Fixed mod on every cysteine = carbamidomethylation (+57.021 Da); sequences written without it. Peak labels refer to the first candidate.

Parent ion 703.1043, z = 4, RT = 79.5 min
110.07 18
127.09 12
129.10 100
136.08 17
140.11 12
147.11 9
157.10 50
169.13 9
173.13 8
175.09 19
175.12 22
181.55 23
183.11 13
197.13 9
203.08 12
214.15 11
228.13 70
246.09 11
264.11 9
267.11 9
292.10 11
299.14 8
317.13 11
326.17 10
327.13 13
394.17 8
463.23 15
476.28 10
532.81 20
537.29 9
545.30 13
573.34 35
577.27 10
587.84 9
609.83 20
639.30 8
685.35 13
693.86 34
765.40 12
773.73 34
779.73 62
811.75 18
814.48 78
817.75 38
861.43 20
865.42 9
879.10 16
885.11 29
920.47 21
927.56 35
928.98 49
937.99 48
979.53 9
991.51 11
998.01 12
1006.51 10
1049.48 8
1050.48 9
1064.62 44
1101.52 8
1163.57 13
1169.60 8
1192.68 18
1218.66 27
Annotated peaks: 175.12 is y1; 476.28 is y4; 573.34 is y5; 814.48 is y7; 927.56 is y8; 1064.62 is y9; 532.81 is y9^2; 1192.68 is y10; 937.99 is y17^2; 1006.51 is y18^2; 779.73 is y21^3; 817.75 is y22^3; 861.43 is y23^3; 885.11 is y24^3; 157.10 is b2; 228.13 is b3; 879.10 is b25^3; 587.84 is y10-H2O^2; 928.98 is y17-H2O^2; 998.01 is y18-NH3^2; 129.10 is a2; 169.13 is internal PV-CO; 175.09 is internal AM-CO; 197.13 is internal PV; 203.08 is internal AM; 246.09 is internal MN; 267.11 is internal EH; 317.13 is internal AMN; 326.17 is internal PVE; 463.23 is internal PVEH; 110.07 is immonium H
Putative peptide: GVAMNPVEHPFGGGNH[+15.9949]QHIGK[+56.0262]PSTIR (20%); alternatively GVAM[+15.9949]NPVEHPFGGGNHQHIGK[+56.0262]PSTIR (15%)
Observed mass: 2808.388 Da

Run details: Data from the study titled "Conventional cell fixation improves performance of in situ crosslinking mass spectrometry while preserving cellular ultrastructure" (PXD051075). Species in the dataset: Escherichia coli and Homo sapiens. Experimental condition: strain: A549; material: cells; treatment: 4% formaldehyde fixation; dose: 1 mM labeling reagent; time: 30 min labeling; medium: Ham's F-12K with 10% FBS. Protein digestion was performed with trypsin. The peptide ions were fragmented by HCD; the mass spectrometer was Orbitrap Eclipse.